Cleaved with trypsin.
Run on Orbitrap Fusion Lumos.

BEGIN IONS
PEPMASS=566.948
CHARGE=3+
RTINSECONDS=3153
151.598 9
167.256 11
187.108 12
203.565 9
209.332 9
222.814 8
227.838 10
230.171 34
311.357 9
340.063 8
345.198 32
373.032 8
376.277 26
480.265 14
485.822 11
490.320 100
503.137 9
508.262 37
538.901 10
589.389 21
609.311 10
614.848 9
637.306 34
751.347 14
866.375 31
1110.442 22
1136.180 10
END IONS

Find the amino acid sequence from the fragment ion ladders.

The neutral mass of the precursor (m/z 566.948, 3+) is 1697.822 Da.

y ions: C-terminus first, starting mass water plus a proton (19.018):
y1 376.277: +357.259 = K(+229.16)
y2 490.320: +114.043 = N
y3 589.389: +99.069 = V
Step from the final y ion to the whole peptide (MH+): 1109.44 = a gap that this step does not resolve

The b series is read from the N-terminus and starts from a proton (1.007):
b1 345.198: +344.191 = D with the terminal +229.16
b2 508.262: +163.064 = Y
b3 637.306: +129.044 = E
b4 751.347: +114.041 = N
b5 866.375: +115.028 = D
b7 1110.442: +244.067 = possibly D + E (order not shown)
Subtracting water and the last b ion from MH+: 570.38 = a gap that this step does not resolve

Putting the steps together: (tmt)-DYEND<244.067>VNK(tmt). This is not a full sequence.

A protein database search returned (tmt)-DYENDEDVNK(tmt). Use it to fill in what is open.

Gap 244.067 -> ED (244.070)
Calculated mass 1697.815 Da; observed 1697.822 Da.

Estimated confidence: confident
Fragment annotation:
376.28,y1
490.32,y2
589.39,y3
345.20,b1
508.26,b2
637.31,b3
751.35,b4
866.38,b5
1110.44,b7
480.27,a2
609.31,a3
230.17,intact tag